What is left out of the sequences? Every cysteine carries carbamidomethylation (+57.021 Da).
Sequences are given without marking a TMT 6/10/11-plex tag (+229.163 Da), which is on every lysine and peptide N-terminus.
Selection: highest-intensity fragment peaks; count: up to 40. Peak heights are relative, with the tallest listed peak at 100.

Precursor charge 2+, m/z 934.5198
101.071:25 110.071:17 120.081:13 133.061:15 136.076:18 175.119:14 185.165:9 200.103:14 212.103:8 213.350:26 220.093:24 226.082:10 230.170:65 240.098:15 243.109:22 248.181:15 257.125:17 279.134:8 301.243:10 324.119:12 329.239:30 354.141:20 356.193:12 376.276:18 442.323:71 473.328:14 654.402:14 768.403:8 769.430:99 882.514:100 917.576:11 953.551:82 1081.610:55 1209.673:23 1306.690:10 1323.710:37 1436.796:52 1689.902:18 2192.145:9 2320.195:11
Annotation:
- 133.061: y1
- 220.093: y2
- 329.239: b1
- 442.323: b2
- 654.402: b4
- 769.430: b5
- 882.514: b6
- 953.551: b7
- 1081.610: b8
- 1209.673: b9
- 1323.710: b10
- 1436.796: b11
- 1306.690: b10-NH3
- 301.243: a1
- 200.103: internal AQ
- 243.109: internal QN
- 257.125: internal QQ
- 356.193: internal QNL
- 101.071: Imm-Q
- 230.170: intact tag
Candidates:
1. VIPDDLAQQNLIVSN (confident)
PTMs: only the fixed ones | Molecular formula: C79[13C]4H139N20[15N]O27 | Precursor mass error: -0.2 ppm | Backbone bonds with an ion: 12 of 14 | Specificity: one end was not made by the enzyme

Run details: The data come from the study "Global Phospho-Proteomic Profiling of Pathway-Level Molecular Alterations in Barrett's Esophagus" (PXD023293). The sample was sourced from Homo sapiens. Sample conditions: material: esophageal biopsy; multiplexed: Barrett's esophagus, paired adjacent normal and non-Barrett's control biopsies. Digestion was done with trypsin. Source instrument: Q Exactive HF-X. The peak lists were processed by MaxQuant, which moves fragments of known charge to their 1+ m/z.